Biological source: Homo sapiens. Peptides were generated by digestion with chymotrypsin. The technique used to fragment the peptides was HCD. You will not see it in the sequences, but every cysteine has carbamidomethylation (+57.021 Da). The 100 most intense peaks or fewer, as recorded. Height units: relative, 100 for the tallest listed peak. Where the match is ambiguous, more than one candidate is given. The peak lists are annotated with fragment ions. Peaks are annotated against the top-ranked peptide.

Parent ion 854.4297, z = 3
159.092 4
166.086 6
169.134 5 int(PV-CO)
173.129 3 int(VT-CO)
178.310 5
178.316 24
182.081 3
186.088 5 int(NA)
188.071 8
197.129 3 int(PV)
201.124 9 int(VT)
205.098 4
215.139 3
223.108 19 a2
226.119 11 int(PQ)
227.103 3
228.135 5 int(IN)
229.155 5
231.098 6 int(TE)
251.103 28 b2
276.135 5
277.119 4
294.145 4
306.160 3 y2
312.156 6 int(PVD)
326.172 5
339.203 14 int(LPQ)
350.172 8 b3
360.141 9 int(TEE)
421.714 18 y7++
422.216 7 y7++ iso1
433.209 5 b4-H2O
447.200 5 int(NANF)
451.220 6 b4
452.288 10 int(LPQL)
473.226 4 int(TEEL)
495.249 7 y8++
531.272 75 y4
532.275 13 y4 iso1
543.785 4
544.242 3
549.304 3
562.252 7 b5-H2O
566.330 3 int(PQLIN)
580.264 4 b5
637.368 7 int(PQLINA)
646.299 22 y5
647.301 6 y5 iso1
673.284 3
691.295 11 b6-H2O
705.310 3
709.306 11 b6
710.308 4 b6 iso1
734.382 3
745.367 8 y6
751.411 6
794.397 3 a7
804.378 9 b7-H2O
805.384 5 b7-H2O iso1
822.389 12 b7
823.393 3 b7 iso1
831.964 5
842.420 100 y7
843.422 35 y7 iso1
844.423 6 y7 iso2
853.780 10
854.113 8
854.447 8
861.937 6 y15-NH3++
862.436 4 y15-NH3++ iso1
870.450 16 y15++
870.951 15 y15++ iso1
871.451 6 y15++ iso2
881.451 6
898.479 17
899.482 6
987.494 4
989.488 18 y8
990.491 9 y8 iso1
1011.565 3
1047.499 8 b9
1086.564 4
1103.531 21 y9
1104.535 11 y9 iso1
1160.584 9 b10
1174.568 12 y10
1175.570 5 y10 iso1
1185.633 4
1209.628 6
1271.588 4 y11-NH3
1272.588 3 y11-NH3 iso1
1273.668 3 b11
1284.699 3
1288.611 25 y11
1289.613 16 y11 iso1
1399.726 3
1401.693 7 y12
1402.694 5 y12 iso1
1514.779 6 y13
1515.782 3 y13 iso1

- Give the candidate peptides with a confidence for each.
  SYVTEELPQLINANFPVDPQRM, 0.99

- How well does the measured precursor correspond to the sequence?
  Expected m/z 854.4283; deviation +1.6 ppm.

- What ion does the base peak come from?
  For m/z 842.420, the assignment is y7: the last 7 residues (PVDPQRM), charge 1+.